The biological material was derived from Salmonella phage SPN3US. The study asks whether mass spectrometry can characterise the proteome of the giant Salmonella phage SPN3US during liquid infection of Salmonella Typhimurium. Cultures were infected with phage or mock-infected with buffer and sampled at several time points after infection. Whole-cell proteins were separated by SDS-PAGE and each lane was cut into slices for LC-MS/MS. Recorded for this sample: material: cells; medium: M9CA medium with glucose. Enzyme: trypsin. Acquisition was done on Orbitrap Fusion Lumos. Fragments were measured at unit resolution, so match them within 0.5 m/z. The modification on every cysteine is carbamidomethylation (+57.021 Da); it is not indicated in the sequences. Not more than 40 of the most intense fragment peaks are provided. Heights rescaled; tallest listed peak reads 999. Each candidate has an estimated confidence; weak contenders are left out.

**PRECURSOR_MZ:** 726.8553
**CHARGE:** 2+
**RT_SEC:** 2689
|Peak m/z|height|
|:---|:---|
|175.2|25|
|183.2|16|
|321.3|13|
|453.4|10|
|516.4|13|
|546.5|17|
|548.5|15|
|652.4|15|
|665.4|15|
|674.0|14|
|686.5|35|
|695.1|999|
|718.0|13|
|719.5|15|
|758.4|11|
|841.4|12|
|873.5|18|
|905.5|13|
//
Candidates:
1. (+26.02)-RGFEGGQM(+15.99)PLYR: 35%
What each peak is:
175.2 → y1
183.2 → b1
905.5 → b8
758.4 → b7